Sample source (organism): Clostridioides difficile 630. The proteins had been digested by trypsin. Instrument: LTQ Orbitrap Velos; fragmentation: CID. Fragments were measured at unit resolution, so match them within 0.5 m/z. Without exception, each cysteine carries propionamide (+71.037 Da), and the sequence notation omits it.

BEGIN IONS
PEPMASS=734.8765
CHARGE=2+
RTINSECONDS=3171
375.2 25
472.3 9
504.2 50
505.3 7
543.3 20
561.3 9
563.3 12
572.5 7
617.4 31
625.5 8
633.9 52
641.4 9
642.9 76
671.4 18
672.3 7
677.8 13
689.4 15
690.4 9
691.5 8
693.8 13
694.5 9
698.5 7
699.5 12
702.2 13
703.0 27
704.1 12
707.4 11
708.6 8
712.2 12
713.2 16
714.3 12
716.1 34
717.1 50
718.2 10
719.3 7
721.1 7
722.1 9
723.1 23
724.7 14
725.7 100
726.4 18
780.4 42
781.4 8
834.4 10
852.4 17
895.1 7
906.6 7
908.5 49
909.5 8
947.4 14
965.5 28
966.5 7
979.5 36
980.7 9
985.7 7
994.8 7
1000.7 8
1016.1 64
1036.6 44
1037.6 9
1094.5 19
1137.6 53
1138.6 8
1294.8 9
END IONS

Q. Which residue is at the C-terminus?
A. The residue is arginine (R).

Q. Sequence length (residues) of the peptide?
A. It has 13 residues.

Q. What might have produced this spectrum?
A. {"ALM[+15.9949]TGAQYIESLR": "99%"}

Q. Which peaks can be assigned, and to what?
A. 375.2 y3 | 472.3 b5-H2O | 504.2 y4 | 505.3 y4 isotope | 543.3 b6-H2O | 561.3 b6 | 617.4 y5 | 642.9 y11 2+ | 671.4 b7-H2O | 689.4 b7 | 699.5 y12 2+ | 725.7 prec-H2O 2+ | 780.4 y6 | 781.4 y6 isotope | 834.4 b8-H2O | 852.4 b8 | 908.5 y7 | 909.5 y7 isotope | 965.5 b9 | 966.5 b9 isotope | 979.5 y8 | 980.7 y8 isotope | 1036.6 y9 | 1037.6 y9 isotope | 1094.5 b10 | 1137.6 y10 | 1138.6 y10 isotope | 1294.8 b12

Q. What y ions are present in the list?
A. y3, y4, y5, y6, y7, y8, y9, y10, y11 and y12.